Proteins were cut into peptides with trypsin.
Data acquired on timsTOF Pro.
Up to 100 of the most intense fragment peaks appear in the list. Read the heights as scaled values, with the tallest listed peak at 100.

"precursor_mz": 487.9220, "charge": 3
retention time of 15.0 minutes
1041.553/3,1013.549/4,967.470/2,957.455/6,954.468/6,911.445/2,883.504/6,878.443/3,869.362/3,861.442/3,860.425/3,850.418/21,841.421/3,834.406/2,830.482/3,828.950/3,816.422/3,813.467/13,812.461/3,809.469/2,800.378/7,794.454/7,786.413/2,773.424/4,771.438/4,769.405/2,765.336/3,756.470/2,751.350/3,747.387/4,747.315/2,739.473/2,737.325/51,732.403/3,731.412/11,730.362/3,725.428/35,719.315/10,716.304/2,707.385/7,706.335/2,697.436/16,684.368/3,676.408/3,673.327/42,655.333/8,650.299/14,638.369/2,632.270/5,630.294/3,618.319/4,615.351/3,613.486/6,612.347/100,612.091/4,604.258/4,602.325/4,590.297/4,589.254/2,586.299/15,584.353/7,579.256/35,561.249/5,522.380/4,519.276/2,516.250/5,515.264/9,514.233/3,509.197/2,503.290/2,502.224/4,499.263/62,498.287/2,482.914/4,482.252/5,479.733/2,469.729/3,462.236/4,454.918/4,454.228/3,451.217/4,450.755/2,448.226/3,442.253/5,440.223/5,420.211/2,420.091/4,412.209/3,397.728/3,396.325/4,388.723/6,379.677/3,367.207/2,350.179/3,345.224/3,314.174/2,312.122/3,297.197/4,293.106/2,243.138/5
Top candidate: RQVDLLSAEQM[+15.9949]R (0.90)
PTMs: oxidation on M11
Molecular formula: C59H104N20O21S
Monoisotopic mass: 1460.7406 Da
Intensity explained: 60%
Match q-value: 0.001
Order taken from the database: R1-D4, E9-R12
Peak identities:
mz,ion
367.207,b(3)-NH3
397.728,b(7)-H2O²⁺
442.253,b(8)²⁺
482.252,y(8)²⁺
499.263,b(4)
561.249,y(4)-H2O
579.256,y(4)
584.353,a(5)
586.299,y(5)-CH4SO
612.347,b(5)
650.299,y(5)
673.327,y(6)-CH4SO
697.436,a(6)
719.315,y(6)-H2O
725.428,b(6)
737.325,y(6)
786.413,y(7)-CH4SO
794.454,b(7)-H2O
812.461,b(7)
850.418,y(7)
883.504,b(8)